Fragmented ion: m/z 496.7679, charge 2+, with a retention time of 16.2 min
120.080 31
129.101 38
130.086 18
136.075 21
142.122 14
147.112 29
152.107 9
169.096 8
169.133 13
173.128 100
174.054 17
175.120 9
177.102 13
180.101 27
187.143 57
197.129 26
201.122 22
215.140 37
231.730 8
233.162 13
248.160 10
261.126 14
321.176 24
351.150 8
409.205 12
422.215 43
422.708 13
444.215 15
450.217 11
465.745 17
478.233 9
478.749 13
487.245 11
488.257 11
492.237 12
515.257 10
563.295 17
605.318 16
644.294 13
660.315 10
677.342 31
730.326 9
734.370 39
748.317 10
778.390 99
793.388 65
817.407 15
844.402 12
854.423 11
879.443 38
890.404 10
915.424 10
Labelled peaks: 147.112 is y_1 +K, 321.176 is y_3 +SS, 450.217 is y_4 +E, 563.295 is y_5 +L, 677.342 is y_6 +N, 778.390 is y_7 +T, 879.443 is y_8 +T, 215.140 is b_2 +LT, 129.101 is y_1-H2O, 130.086 is y_1-NH3, 660.315 is y_6-NH3, 197.129 is b_2-H2O, 187.143 is a_2
Proposed peptide: LTTNLESSK
Chance of being right: 99%
Alternative assignments: -
Modified residues: none
Precursor mass error: +2.7 ppm
Share of listed intensity explained: 38%
Bonds covered: 7 of 8
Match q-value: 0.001
Organism: Caenorhabditis elegans
Measured neutral mass: 991.521 Da

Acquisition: Species: Caenorhabditis elegans. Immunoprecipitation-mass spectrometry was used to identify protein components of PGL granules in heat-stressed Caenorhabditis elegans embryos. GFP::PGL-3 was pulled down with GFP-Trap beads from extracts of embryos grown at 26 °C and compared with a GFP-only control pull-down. Experimental condition: material: embryos; treatment: heat stress (26 °C); extract: GFP-Trap immunoprecipitation. Proteins were subjected to digestion with trypsin. The peptide ions were fragmented by HCD; the mass spectrometer was Orbitrap Exploris 480.